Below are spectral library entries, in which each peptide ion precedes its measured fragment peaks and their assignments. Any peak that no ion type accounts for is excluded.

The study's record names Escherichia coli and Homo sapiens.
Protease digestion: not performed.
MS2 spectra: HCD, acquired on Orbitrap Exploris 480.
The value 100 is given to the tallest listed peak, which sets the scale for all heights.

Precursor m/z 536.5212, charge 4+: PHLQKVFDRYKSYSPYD
> 110.071 = 36% [imm H]
> 116.034 = 15% [y1-18]
> 120.081 = 61% [imm F]
> 134.045 = 77% [y1]
> 136.076 = 100% [imm Y]
> 207.125 = 16% [a2]
> 235.119 = 93% [b2]
> 297.109 = 16% [y2]
> 348.202 = 14% [b3]
> 352.218 = 14% [b6(2+)]
> 394.161 = 13% [y3]
> 476.263 = 11% [b4]
> 583.975 = 53% [b14(3+)]
> 584.307 = 67% [b14(3+) M+1]
> 750.401 = 14% [b12(2+)]
> 875.458 = 13% [b14(2+)]
Estimated probability: 99%

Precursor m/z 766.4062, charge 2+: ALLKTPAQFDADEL
> 120.081 = 100% [imm F]
> 132.102 = 9% [y1]
> 157.134 = 44% [a2]
> 185.129 = 35% [b2]
> 243.134 = 34% [y2-18]
> 297.157 = 7% [int PAQ]
> 298.213 = 8% [b3]
> 302.098 = 9% [int DAD]
> 316.114 = 6% [int ADE]
> 334.139 = 6% [int FDA]
> 358.164 = 6% [y3-18]
> 426.309 = 7% [b4]
> 431.144 = 5% [int DADE]
> 527.359 = 19% [b5]
> 559.250 = 7% [int PAQFD]
> 695.453 = 12% [b7]
> 805.499 = 7% [b8-18]
> 823.511 = 21% [b8]
> 970.586 = 7% [b9]
> 1085.592 = 8% [b10]
> 1234.609 = 5% [y11]
> 1271.667 = 9% [b12]
Estimated probability: 99%

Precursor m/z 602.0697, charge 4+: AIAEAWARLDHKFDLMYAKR
> 110.071 = 13% [imm H]
> 120.081 = 14% [imm F]
> 136.076 = 11% [imm Y]
> 157.134 = 100% [a2]
> 159.092 = 6% [imm W]
> 173.092 = 10% [int AE-28]
> 175.119 = 11% [y1]
> 185.129 = 28% [b2]
> 200.140 = 2% [int AK]
> 201.087 = 11% [int AE]
> 256.166 = 4% [b3]
> 266.161 = 4% [int HK]
> 272.124 = 3% [int AEA]
> 374.252 = 4% [y3]
> 537.315 = 10% [y4]
> 586.319 = 8% [y9(2+)]
> 650.680 = 4% [y15(3+)]
> 654.847 = 20% [y10(2+)]
> 668.357 = 14% [y5]
> 674.358 = 11% [y16(3+)]
> 713.369 = 5% [b7]
> 717.370 = 11% [y17(3+)]
> 741.050 = 58% [y18(3+)]
> 764.410 = 2% [y6-17]
> 781.440 = 14% [y6]
> 882.472 = 5% [y14(2+)]
> 896.466 = 21% [y7]
> 975.514 = 5% [y15(2+)]
> 1011.033 = 9% [y16(2+)]
> 1043.535 = 40% [y8]
> 1171.637 = 4% [y9]
Estimated probability: 99%

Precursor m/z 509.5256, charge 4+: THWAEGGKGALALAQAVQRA
> 110.071 = 6% [imm H]
> 143.118 = 6% [int AV-28]
> 157.134 = 10% [int AL-28]
> 159.092 = 3% [imm W]
> 171.114 = 4% [int AV]
> 185.129 = 9% [int AL]
> 186.124 = 5% [int GK]
> 200.103 = 15% [int AQ]
> 211.118 = 4% [a2]
> 228.134 = 5% [int VQ]
> 237.146 = 6% [y4(2+)]
> 239.114 = 57% [b2]
> 240.096 = 4% [int AEG-18]
> 242.152 = 5% [int GAL]
> 246.156 = 11% [y2]
> 258.108 = 6% [int AEG]
> 313.187 = 8% [int LAQ]
> 374.215 = 42% [y3]
> 425.193 = 19% [b3]
> 473.284 = 67% [y4]
> 496.227 = 9% [b4]
> 544.321 = 100% [y5]
> 554.779 = 18% [b11(2+)]
> 581.292 = 7% [b12-18(2+)]
> 590.299 = 56% [b12(2+)]
> 597.315 = 4% [b18(3+)]
> 625.271 = 14% [b5]
> 646.842 = 25% [b13(2+)]
> 655.352 = 35% [y6-17]
> 672.379 = 50% [y6]
> 726.392 = 10% [y7-17]
> 743.416 = 20% [y7]
> 746.396 = 3% [b15(2+)]
> 867.410 = 8% [b8]
> 995.469 = 6% [b10]
> 1108.562 = 4% [b11]
> 1179.582 = 7% [b12]
Estimated probability: 99%